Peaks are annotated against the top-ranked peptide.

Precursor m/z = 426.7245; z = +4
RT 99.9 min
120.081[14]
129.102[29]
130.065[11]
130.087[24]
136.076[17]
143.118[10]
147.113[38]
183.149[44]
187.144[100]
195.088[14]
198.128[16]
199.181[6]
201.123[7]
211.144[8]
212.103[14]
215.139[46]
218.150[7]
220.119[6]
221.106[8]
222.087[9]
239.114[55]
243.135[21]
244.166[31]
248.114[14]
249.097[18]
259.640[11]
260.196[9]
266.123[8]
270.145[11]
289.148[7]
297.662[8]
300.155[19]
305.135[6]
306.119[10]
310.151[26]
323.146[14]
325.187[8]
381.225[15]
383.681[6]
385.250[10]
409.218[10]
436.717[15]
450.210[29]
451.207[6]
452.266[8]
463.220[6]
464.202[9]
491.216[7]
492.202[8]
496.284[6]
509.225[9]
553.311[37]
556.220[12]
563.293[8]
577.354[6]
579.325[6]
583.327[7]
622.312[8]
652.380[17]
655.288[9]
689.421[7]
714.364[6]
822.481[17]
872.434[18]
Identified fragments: 147.113 is y1 +K, 218.150 is y2 +A, 583.327 is y5 +HEV, 714.364 is y6 +M, 872.434 is y8 +SA, 436.717 is y8^2, 266.123 is b2 +QH, 323.146 is b3 +G, 509.225 is b4 +W, 622.312 is b5 +L, 463.220 is b12^3, 129.102 is y1-H2O, 130.087 is y1-NH3, 201.123 is y2-NH3, 248.114 is b2-H2O, 249.097 is b2-NH3, 305.135 is b3-H2O, 306.119 is b3-NH3, 491.216 is b4-H2O, 492.202 is b4-NH3, 300.155 is int. EVA
Sequence: QHGWLPISAMHEVAK (0.99)
PTMs: none
Elemental formula: C77H118N22O20S
Calculated monoisotopic mass: 1702.8613 Da
Cleavages seen: 10 of 14
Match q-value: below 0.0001
Source protein: Probable NADH dehydrogenase [ubiquinone] flavoprotein 2, mitochondrial (nduv-2, Q20719)
Residues: 78-92
Measured neutral mass: 1702.869 Da
Stretches of unproven order: Q1-H2, P6-I7, S8-A9, H11-E12

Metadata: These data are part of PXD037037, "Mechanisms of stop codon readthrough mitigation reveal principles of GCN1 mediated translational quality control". Species listed for the study: Caenorhabditis elegans and Homo sapiens. Cleaved with trypsin. Fragment spectra were generated by HCD and measured on Q Exactive HF.